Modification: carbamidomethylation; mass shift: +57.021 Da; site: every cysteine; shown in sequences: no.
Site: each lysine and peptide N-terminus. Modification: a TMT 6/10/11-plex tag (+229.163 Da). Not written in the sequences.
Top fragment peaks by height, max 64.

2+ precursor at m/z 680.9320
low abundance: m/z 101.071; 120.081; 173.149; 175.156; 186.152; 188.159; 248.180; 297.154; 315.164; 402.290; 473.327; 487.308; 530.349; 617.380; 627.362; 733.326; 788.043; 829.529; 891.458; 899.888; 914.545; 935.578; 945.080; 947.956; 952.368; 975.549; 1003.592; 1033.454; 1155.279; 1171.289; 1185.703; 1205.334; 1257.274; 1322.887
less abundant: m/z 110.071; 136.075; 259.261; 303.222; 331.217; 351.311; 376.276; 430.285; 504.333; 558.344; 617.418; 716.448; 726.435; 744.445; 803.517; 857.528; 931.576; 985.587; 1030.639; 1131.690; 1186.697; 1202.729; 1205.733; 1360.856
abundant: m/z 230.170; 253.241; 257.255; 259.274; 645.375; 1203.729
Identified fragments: 101.07 is imm. Q, 230.17 is intact tag, 303.22 is a_1, 315.16 is internal VAGS, 331.22 is b_1, 376.28 is y_1, 402.29 is a_2, 430.29 is b_2, 473.33 is a_3, 487.31 is y_2-NH3, 504.33 is y_2, 530.35 is a_4, 558.34 is b_4, 617.38 is a_5, 617.42 is y_3, 627.36 is b_5-H2O, 645.38 is b_5, 716.45 is a_6, 726.44 is b_6-H2O, 744.45 is b_6, 803.52 is y_5, 829.53 is a_7, 857.53 is b_7, 914.55 is y_7-NH3, 931.58 is y_7, 985.59 is b_8, 1030.64 is y_8, 1360.86 is parent
Top hit: TVAGSVLQK, probability 0.55; TAVGSVLQK, probability 0.20; anything else, probability 0.25
The peaks leave doubt about the order of one residue pair.
Neutral mass: 1359.849 Da

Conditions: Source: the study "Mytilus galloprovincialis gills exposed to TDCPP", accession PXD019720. Source organism: Mytilus galloprovincialis. Conditions of this sample: run type: fraction series; material: gills; mixed conditions: control, solvent control (acetone) and TDCPP 10 µg/L at 7 and 28 days; extract: high pH reversed-phase peptide fraction; fraction: fraction 7. The digestion used trypsin. The spectra were recorded on LTQ Orbitrap Elite.